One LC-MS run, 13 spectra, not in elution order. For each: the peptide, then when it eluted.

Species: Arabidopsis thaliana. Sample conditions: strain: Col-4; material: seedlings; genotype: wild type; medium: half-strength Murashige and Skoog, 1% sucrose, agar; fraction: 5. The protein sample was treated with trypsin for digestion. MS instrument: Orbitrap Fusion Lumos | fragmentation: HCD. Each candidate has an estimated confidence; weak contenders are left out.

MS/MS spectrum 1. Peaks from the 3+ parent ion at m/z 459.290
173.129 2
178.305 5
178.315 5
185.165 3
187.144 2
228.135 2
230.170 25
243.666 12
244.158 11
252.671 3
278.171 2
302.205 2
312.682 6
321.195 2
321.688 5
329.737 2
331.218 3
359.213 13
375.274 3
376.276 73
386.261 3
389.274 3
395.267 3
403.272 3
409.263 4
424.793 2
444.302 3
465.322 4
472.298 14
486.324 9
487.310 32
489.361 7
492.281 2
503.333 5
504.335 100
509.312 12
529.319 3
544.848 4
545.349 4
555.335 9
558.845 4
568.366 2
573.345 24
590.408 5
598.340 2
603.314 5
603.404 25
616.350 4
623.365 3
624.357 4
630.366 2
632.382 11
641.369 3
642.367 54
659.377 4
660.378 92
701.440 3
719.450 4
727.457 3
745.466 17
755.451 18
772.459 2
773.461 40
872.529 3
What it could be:
- (+229.16)-ELTSLVQK(+229.16) (0.99)
Peak identities:
- 228.14: VQ internal
- 230.17: whole tag
- 244.16: y2-NH3++
- 252.67: y2++
- 302.21: y3++
- 331.22: a1+
- 359.21: b1+
- 376.28: y1+
- 444.30: a2+
- 472.30: b2+
- 486.32: y2-H2O+
- 487.31: y2-NH3+
- 504.34: y2+
- 545.35: a3+
- 555.34: b3-H2O+
- 573.35: b3+
- 603.40: y3+
- 632.38: a4+
- 642.37: b4-H2O+
- 660.38: b4+
- 745.47: a5+
- 755.45: b5-H2O+
- 773.46: b5+
- 872.53: b6+
Elution time: 66.0 minutes

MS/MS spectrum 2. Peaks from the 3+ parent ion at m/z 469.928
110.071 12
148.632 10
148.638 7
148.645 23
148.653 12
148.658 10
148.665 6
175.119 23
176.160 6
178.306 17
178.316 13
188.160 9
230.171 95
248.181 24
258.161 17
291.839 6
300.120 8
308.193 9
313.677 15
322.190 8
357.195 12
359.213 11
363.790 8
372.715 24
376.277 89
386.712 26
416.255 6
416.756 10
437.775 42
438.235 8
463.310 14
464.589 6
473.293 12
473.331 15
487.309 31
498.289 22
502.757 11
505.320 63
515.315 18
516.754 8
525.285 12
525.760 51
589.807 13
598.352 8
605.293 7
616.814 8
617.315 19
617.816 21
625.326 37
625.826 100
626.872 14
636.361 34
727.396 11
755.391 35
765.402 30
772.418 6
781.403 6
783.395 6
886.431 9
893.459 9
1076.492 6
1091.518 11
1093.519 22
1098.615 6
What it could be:
- (+229.16)-ERQEMEK(+229.16) (0.99)
Peak identities:
- 230.17: whole tag
- 258.16: b2++
- 313.68: b3-NH3++
- 322.19: b3++
- 359.21: b1+
- 376.28: y1+
- 386.71: b4++
- 487.31: y2-H2O+
- 498.29: b2-NH3+
- 505.32: y2+
- 515.32: b2+
- 516.75: b6++
- 525.29: y6++
- 636.36: y3+
- 755.39: b4-NH3+
- 765.40: y4+
- 772.42: b4+
- 886.43: b5-NH3+
- 893.46: y5+
Elution time: 16.6 minutes

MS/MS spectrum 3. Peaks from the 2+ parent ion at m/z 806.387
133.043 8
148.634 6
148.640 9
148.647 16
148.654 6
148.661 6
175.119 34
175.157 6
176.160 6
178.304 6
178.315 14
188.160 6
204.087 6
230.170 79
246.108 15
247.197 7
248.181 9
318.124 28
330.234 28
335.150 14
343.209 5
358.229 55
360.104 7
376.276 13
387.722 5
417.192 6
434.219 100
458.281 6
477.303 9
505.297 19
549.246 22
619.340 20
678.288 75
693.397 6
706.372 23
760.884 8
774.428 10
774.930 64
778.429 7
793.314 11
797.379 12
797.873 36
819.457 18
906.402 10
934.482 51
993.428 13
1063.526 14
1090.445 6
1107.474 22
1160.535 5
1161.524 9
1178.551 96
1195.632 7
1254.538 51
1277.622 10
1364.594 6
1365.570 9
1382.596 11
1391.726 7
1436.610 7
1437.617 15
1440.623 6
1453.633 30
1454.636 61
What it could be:
- (+229.16)-QFNSLDEDVC(+57.02)R (0.99)
Peak identities:
- 133.04: imm. C(cam)
- 175.12: y1+
- 230.17: whole tag
- 318.12: y2-NH3+
- 330.23: a1+
- 335.15: y2+
- 358.23: b1+
- 360.10: DED internal
- 417.19: y3-NH3+
- 434.22: y3+
- 477.30: a2+
- 505.30: b2+
- 549.25: y4+
- 619.34: b3+
- 678.29: y5+
- 706.37: b4+
- 793.31: y6+
- 797.38: precursor-H2O++
- 797.87: precursor-NH3++
- 819.46: b5+
- 906.40: y7+
- 934.48: b6+
- 993.43: y8+
- 1063.53: b7+
- 1090.45: y9-NH3+
- 1107.47: y9+
- 1160.54: b8-H2O+
- 1161.52: b8-NH3+
- 1178.55: b8+
- 1254.54: y10+
- 1277.62: b9+
Elution time: 52.7 minutes

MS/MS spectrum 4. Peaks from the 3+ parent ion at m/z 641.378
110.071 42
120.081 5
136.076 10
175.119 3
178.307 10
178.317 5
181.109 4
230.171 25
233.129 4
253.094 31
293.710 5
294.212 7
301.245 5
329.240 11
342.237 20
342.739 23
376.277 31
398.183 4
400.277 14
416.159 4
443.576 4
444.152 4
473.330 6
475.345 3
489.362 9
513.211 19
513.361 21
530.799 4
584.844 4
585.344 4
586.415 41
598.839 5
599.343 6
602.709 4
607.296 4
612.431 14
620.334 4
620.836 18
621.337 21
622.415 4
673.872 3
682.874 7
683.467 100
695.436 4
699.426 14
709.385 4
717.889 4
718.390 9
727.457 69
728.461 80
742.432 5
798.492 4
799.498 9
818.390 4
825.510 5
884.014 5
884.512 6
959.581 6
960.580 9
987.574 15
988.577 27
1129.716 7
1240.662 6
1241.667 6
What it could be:
- (+229.16)-VALVDPYHDPPLK(+229.16) (0.99)
Peak identities:
- 110.07: imm. H
- 136.08: imm. Y
- 230.17: whole tag
- 253.09: HD internal
- 293.71: y3++
- 301.25: a1+
- 329.24: b1+
- 342.24: y4++
- 376.28: y1+
- 398.18: PYH internal
- 400.28: b2+
- 416.16: YHD internal
- 489.36: y2+
- 513.21: DPYH internal
- 513.36: b3+
- 586.42: y3+
- 612.43: b4+
- 620.33: b9++
- 683.47: y4+
- 727.46: b5+
- 798.49: y5+
- 959.58: a7+
- 987.57: b7+
Elution time: 73.7 minutes

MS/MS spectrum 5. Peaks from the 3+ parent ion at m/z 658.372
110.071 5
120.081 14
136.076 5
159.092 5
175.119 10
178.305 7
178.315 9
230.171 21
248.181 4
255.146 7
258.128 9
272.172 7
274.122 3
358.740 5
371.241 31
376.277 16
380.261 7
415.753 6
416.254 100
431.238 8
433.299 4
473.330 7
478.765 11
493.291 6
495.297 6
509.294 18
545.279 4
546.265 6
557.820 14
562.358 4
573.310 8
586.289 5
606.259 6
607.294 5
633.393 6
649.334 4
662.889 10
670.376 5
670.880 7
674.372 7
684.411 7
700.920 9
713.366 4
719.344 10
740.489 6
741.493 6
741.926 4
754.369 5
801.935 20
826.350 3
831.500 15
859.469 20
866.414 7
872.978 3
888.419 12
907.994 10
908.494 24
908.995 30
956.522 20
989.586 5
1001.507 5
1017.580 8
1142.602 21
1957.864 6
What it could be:
- (+229.16)-K(+229.16)EDWPPLYDVPR (0.99)
Peak identities:
- 136.08: imm. Y
- 159.09: imm. W
- 175.12: y1+
- 230.17: whole tag
- 255.15: y2-NH3+
- 272.17: y2+
- 358.74: b2++
- 371.24: y3+
- 416.25: b3++
- 478.77: y8++
- 509.29: b4++
- 557.82: b5++
- 586.29: PPLYD internal
- 649.33: y5+
- 662.89: b7++
- 801.94: b9++
- 831.50: b3+
- 859.47: y7+
- 956.52: y8+
- 989.59: a4+
- 1017.58: b4+
- 1142.60: y9+
Elution time: 78.5 minutes

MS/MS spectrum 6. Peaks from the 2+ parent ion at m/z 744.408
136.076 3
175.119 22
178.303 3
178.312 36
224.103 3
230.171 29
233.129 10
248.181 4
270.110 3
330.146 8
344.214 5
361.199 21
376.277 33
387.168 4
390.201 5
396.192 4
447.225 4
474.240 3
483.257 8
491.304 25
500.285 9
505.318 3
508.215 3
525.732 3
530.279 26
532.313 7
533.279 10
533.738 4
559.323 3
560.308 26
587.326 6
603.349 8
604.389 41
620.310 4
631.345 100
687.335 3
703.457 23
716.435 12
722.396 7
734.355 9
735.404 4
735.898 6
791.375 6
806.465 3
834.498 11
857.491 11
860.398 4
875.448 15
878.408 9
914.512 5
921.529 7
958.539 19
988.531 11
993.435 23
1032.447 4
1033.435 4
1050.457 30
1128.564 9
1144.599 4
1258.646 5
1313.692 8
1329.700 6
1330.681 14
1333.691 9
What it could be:
- (+229.16)-NADTPFLPLDR (0.99)
Peak identities:
- 175.12: y1+
- 230.17: whole tag
- 344.21: b1+
- 483.26: y4-NH3+
- 500.29: y4+
- 530.28: b3+
- 735.40: precursor-H2O++
- 735.90: precursor-NH3++
- 857.49: y7+
- 875.45: b6+
- 958.54: y8+
- 988.53: b7+
- 1144.60: y10+
- 1313.69: b10+
Further peaks fit a co-eluting peptide: (+229.16)-TSDSNGSDGPYSMVLDK(+229.16) (3+), giving y1+ 376.28, y2+ 491.30, b3+ 533.28, y3+ 604.39, b4+ 620.31, y4+ 703.46, b5+ 734.36, b6+ 791.38, y5+ 834.50, b7+ 878.41, y6+ 921.53, b8+ 993.44, b9+ 1050.46
Elution time: 73.7 minutes

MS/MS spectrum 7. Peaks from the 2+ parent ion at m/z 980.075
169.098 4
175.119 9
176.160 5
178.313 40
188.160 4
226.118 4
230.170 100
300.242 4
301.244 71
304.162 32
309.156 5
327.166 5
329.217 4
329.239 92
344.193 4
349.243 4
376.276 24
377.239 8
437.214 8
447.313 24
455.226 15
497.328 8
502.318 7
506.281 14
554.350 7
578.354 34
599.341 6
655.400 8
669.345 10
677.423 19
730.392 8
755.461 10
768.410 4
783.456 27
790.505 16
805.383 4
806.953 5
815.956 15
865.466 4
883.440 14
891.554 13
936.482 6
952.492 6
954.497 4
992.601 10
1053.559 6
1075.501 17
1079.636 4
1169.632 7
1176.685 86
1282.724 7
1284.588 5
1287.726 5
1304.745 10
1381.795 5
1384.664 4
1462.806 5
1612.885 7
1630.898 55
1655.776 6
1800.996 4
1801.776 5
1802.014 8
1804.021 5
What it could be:
- (+229.16)-VPAGTQPSTTLVMAK(+229.16) (0.99)
Peak identities:
- 169.10: PA internal
- 226.12: QP internal
- 230.17: whole tag
- 301.24: a1+
- 309.16: TQP-H2O internal
- 327.17: TQP internal
- 329.24: b1+
- 376.28: y1+
- 447.31: y2+
- 455.23: PAGTQ internal
- 497.33: b3+
- 554.35: b4+
- 578.35: y3+
- 599.34: PSTTLV internal
- 655.40: b5+
- 677.42: y4+
- 755.46: a6+
- 783.46: b6+
- 790.51: y5+
- 806.95: y14-H2O++
- 815.96: y14++
- 891.55: y6+
- 992.60: y7+
- 1079.64: y8+
- 1169.63: b10+
- 1176.69: y9+
- 1282.72: b11+
- 1287.73: y10-NH3+
- 1304.75: y10+
- 1381.80: b12+
- 1462.81: y12+
- 1612.89: y14-H2O+
- 1630.90: y14+
Elution time: 65.1 minutes

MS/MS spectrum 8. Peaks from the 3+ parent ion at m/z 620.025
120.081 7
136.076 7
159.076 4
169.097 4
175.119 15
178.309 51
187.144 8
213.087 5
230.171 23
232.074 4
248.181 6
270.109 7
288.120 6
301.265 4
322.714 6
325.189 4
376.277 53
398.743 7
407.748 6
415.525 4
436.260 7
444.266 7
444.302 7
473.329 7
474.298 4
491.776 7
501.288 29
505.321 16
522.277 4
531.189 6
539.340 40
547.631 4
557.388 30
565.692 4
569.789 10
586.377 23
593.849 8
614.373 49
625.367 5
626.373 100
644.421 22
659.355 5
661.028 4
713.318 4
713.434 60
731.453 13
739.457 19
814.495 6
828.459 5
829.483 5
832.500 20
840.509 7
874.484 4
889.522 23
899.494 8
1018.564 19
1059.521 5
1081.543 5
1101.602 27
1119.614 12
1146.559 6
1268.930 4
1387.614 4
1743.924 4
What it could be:
- (+229.16)-TLLSSTGETISYK(+229.16) (0.99)
Peak identities:
- 136.08: imm. Y
- 159.08: TG internal
- 230.17: whole tag
- 270.11: TGE-H2O internal
- 288.12: TGE internal
- 376.28: y1+
- 444.30: b2+
- 539.34: y2+
- 557.39: b3+
- 626.37: y3+
- 644.42: b4+
- 731.45: b5+
- 739.46: y4+
- 814.50: b6-H2O+
- 832.50: b6+
- 840.51: y5+
- 889.52: b7+
- 1018.56: b8+
- 1101.60: b9-H2O+
- 1119.61: b9+
Elution time: 73.1 minutes

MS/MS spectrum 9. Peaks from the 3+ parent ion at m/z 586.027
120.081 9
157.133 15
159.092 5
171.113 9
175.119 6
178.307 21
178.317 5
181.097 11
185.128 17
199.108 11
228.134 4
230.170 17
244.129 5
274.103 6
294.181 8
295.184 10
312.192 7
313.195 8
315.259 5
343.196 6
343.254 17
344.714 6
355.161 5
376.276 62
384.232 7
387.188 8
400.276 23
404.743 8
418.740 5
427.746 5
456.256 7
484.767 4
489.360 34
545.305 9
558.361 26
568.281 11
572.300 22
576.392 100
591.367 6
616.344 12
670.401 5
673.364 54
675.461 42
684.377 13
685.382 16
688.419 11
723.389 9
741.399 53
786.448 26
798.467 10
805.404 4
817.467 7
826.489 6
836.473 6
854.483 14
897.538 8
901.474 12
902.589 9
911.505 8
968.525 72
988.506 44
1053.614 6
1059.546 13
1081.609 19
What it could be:
- (+229.16)-LPEDGIGGLVSLK(+229.16) (0.99)
Peak identities:
- 171.11: GI internal
- 228.13: GIG internal
- 230.17: whole tag
- 315.26: a1+
- 343.25: b1+
- 376.28: y1+
- 489.36: y2+
- 576.39: y3+
- 675.46: y4+
- 684.38: b4+
- 723.39: b5-H2O+
- 741.40: b5+
- 826.49: a6+
- 836.47: b6-H2O+
- 854.48: b6+
- 902.59: y7+
- 911.51: b7+
- 968.53: b8+
- 1053.61: a9+
- 1081.61: b9+
Elution time: 94.2 minutes

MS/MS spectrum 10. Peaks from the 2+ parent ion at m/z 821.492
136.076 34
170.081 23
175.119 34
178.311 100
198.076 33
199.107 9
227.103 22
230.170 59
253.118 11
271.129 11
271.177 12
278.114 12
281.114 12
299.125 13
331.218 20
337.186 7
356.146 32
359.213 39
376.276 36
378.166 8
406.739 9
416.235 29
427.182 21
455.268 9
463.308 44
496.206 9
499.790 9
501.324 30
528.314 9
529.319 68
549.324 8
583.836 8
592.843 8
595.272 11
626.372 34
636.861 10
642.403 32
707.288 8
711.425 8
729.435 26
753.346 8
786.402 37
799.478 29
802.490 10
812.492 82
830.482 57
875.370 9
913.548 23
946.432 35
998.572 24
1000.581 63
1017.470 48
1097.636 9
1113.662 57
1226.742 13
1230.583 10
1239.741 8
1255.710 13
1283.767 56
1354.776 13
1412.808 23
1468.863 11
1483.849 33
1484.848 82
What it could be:
- (+229.16)-EGILSTPAVSAVIR (0.99)
Peak identities:
- 175.12: y1+
- 199.11: TP internal
- 230.17: whole tag
- 271.18: y2-NH3+
- 331.22: a1+
- 359.21: b1+
- 416.24: b2+
- 501.32: a3+
- 528.31: y5-NH3+
- 529.32: b3+
- 642.40: b4+
- 711.43: b5-H2O+
- 729.44: b5+
- 802.49: a6+
- 812.49: y8+
- 830.48: b6+
- 913.55: y9+
- 998.57: b8+
- 1000.58: y10+
- 1097.64: b9+
- 1113.66: y11+
- 1226.74: y12+
- 1255.71: b11+
- 1283.77: y13+
- 1354.78: b12+
Elution time: 83.5 minutes

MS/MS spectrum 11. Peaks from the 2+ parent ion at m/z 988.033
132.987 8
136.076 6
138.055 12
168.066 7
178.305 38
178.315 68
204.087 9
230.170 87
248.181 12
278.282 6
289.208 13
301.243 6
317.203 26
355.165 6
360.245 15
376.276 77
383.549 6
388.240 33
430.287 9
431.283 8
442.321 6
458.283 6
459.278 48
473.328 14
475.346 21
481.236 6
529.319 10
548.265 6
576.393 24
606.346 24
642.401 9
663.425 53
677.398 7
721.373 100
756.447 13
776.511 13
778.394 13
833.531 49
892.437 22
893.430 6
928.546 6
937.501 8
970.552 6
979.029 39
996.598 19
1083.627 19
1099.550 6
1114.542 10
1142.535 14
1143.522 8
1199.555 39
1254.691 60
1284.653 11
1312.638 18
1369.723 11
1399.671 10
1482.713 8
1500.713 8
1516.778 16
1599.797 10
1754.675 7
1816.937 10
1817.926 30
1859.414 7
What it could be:
- (+229.16)-SAAFDGNSYGISTVK(+229.16) (0.99)
Peak identities:
- 136.08: imm. Y
- 230.17: whole tag
- 289.21: a1+
- 317.20: b1+
- 360.25: a2+
- 376.28: y1+
- 388.24: b2+
- 431.28: a3+
- 459.28: b3+
- 475.35: y2+
- 576.39: y3+
- 606.35: b4+
- 663.43: y4+
- 721.37: b5+
- 776.51: y5+
- 778.39: b6+
- 833.53: y6+
- 892.44: b7+
- 979.03: precursor-H2O++
- 996.60: y7+
- 1083.63: y8+
- 1114.54: a9+
- 1142.54: b9+
- 1199.56: b10+
- 1254.69: y10+
- 1312.64: b11+
- 1369.72: y11+
- 1399.67: b12+
- 1482.71: b13-H2O+
- 1500.71: b13+
- 1516.78: y12+
- 1599.80: b14+
Elution time: 68.8 minutes

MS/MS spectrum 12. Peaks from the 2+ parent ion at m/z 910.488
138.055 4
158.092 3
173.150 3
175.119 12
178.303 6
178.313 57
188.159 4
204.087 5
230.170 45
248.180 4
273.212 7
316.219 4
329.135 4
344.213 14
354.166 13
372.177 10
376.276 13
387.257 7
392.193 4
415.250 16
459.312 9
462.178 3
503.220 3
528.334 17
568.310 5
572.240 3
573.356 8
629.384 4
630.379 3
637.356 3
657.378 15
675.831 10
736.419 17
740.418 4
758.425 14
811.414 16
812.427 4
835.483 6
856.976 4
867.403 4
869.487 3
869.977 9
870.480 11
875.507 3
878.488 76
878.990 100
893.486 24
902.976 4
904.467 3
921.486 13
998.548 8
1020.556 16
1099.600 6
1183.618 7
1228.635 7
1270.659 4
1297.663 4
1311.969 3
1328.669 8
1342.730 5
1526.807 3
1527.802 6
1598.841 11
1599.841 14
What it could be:
- (+229.16)-NALETYVYNM(+15.99)K(+229.16) (0.99)
Peak identities:
- 230.17: whole tag
- 316.22: a1+
- 344.21: b1+
- 376.28: y1+
- 387.26: a2+
- 415.25: b2+
- 459.31: y2-CH4SO+
- 528.33: b3+
- 573.36: y3-CH4SO+
- 629.38: a4+
- 637.36: y3+
- 657.38: b4+
- 736.42: y4-CH4SO+
- 740.42: b5-H2O+
- 758.43: b5+
- 835.48: y5-CH4SO+
- 878.49: precursor-CH4SO++
- 878.99: precursor-CH4SO++ 13C
- 904.47: b6-NH3+
- 921.49: b6+
- 998.55: y6-CH4SO+
- 1020.56: b7+
- 1099.60: y7-CH4SO+
- 1183.62: b8+
- 1228.64: y8-CH4SO+
- 1297.66: b9+
Elution time: 75.1 minutes

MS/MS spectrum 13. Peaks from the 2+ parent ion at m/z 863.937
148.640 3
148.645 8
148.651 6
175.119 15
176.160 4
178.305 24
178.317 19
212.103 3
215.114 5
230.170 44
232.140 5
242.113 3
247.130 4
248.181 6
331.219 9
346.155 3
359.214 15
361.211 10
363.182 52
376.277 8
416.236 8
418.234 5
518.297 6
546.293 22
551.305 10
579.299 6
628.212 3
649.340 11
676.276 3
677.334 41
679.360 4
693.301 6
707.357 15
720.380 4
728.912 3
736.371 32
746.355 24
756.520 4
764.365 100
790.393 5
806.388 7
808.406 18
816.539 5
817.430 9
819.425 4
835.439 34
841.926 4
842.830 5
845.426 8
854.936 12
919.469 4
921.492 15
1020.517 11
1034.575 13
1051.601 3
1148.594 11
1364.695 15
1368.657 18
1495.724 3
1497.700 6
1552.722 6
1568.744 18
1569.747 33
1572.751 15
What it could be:
- (+229.16)-EGYQTLLNTDMGR (0.99)
Peak identities:
- 175.12: y1+
- 215.11: y2-NH3+
- 230.17: whole tag
- 232.14: y2+
- 331.22: a1+
- 346.16: y3-NH3+
- 359.21: b1+
- 363.18: y3+
- 416.24: b2+
- 551.31: a3+
- 579.30: b3+
- 676.28: y6-NH3+
- 679.36: a4+
- 693.30: y6+
- 707.36: b4+
- 790.39: b5-H2O+
- 806.39: y7+
- 808.41: b5+
- 854.94: precursor-H2O++
- 919.47: y8+
- 921.49: b6+
- 1020.52: y9+
- 1034.58: b7+
- 1364.70: b10+
- 1368.66: y12+
- 1495.72: b11+
Elution time: 71.8 minutes